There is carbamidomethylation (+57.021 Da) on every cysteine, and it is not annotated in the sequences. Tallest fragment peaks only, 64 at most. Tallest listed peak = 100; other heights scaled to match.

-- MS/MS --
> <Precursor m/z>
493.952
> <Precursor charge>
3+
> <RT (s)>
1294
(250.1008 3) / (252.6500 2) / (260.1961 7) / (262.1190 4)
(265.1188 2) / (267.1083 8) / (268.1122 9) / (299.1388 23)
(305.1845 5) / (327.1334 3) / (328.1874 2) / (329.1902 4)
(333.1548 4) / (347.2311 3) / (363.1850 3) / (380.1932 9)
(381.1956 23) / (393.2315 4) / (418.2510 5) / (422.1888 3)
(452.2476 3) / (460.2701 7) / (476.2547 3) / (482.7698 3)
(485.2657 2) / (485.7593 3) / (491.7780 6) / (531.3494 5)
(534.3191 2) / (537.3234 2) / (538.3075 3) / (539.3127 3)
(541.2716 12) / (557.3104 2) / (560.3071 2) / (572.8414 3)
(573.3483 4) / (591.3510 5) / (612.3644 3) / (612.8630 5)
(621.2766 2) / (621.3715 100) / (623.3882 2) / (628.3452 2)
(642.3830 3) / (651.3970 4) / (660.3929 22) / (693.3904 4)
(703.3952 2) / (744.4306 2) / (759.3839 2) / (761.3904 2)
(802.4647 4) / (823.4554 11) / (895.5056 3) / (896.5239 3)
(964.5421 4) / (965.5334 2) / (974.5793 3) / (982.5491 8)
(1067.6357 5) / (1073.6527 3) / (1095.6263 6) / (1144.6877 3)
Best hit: THPAVNRLPFSLK
Posterior probability: 99%
Elemental formula: C68H110N20O17
Backbone bonds with an ion: 8 of 12
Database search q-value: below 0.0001
Source protein: Aconitate hydratase (acnA, Q1DCK3)
Position in protein: 29-41
Fragment ions: 260.1961 (y2+); 347.2311 (y3+); 380.1932 (b7-NH3++); 460.2701 (y12+++); 485.2657 (b9-NH3++); 537.3234 (y9++); 538.3075 (internal-PAVNR); 572.8414 (y10++); 573.3483 (y5-H2O+); 591.3510 (y5+); 612.3644 (y11-H2O++); 612.8630 (y11-NH3++); 621.3715 (y11++); 651.3970 (internal-PAVNRL); 759.3839 (b7-NH3+); 974.5793 (y8+); 1073.6527 (y9+); 1144.6877 (y10+)
Another precursor seems to contribute: YYELLSAK/2 at m/z 493.76, with 305.1845 (y3+); 327.1334 (b2+); 531.3494 (y5+); 660.3929 (y6+); 823.4554 (y7+)

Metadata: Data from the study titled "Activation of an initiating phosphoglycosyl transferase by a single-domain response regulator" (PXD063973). Organism of origin: Myxococcus xanthus DK 1622. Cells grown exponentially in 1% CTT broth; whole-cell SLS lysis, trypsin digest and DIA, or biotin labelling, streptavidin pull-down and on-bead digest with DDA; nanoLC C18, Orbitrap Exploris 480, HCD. Experimental condition: strain: DK1622 background; material: cells. Protein digestion was performed with trypsin. Spectra from Orbitrap Exploris 480, fragmentation method HCD.